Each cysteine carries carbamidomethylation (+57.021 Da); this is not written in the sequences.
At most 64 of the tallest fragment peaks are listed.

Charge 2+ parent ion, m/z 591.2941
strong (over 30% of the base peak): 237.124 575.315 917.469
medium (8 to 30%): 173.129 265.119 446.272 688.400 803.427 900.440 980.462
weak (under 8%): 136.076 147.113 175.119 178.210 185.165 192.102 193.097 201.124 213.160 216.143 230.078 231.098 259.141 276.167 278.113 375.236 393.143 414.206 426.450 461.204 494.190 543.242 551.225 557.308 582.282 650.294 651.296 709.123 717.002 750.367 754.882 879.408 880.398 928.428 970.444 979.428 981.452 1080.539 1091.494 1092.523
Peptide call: TYNDIEAVTR
Reliability: secure
Elemental formula: C50H80N14O19; Precursor error: +1.0 ppm; Intensity explained: 83%; Bonds covered: 9 of 9; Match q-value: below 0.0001; Residues whose order the peaks leave open: none
Ion assignments: 136.076 [Y immonium] | 173.129 [int VT-28] | 175.119 [y(1)] | 201.124 [int VT] | 230.078 [int ND] | 237.124 [a(2)] | 259.141 [y(2)-17] | 265.119 [b(2)] | 276.167 [y(2)] | 278.113 [int YN] | 375.236 [y(3)] | 393.143 [int YND] | 446.272 [y(4)] | 494.190 [b(4)] | 557.308 [y(5)-18] | 575.315 [y(5)] | 688.400 [y(6)] | 803.427 [y(7)] | 900.440 [y(8)-17] | 917.469 [y(8)] | 1080.539 [y(9)]

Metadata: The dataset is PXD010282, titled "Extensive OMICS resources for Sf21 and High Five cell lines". Organisms in this study: Spodoptera frugiperda and Trichoplusia ni. The digestion used trypsin. Peaks come from MaxQuant's processed lists, in which most multiply charged fragments are given as 1+.